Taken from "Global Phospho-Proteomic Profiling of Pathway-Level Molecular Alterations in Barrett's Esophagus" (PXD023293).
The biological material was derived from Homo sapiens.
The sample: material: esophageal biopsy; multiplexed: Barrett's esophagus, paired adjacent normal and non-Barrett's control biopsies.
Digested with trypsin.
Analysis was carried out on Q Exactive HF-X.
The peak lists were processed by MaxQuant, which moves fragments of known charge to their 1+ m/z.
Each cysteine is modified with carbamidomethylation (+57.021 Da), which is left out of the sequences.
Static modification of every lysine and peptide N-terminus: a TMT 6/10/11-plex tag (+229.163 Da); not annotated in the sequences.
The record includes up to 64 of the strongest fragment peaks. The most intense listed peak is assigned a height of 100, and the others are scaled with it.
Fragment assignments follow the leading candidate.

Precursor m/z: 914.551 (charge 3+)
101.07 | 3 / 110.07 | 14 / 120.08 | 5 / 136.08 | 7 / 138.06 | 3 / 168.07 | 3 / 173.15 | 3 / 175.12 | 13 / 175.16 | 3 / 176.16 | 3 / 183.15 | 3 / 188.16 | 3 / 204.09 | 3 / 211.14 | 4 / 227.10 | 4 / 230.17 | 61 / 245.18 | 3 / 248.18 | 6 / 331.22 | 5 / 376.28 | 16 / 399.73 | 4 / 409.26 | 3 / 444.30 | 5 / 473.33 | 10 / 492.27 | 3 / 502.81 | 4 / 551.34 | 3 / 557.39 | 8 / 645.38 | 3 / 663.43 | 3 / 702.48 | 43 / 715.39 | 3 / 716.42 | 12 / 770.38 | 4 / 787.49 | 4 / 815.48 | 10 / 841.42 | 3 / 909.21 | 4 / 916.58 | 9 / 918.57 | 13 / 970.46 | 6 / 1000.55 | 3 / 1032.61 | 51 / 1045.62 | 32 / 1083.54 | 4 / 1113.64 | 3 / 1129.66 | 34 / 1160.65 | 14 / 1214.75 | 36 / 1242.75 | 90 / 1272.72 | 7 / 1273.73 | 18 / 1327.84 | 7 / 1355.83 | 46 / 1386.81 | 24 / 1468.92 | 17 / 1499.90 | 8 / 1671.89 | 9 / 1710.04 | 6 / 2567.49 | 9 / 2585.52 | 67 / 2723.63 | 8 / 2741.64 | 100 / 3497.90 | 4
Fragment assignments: {"175.12": "y1", "183.15": "PL-CO internal", "211.14": "PL internal", "230.17": "whole tag", "331.22": "b1", "409.26": "y5^2", "702.48": "y4", "916.58": "y6", "918.57": "b4", "1032.61": "b5", "1045.62": "y7", "1129.66": "b6", "1160.65": "y8", "1214.75": "a7", "1242.75": "b7", "1273.73": "y9", "1327.84": "a8", "1355.83": "b8", "1386.81": "y10", "1468.92": "b9", "1499.90": "y11", "1710.04": "y13", "2741.64": "precursor"}
First choice: TKTENPLILIDEVDKIGR
Confidence: 0.99
Mods: only the fixed ones
Formula: C114[13C]12H216N27[15N]3O36
Calculated monoisotopic mass: 2740.6307 Da
Explained intensity: 69%
Bonds covered: 13 of 17
Protein: Lon protease homolog, mitochondrial (LONP1, P36776)
Position in protein: 580-597
Organism: Homo sapiens
Order not fixed by the main ion series: K2-E4, K15-G17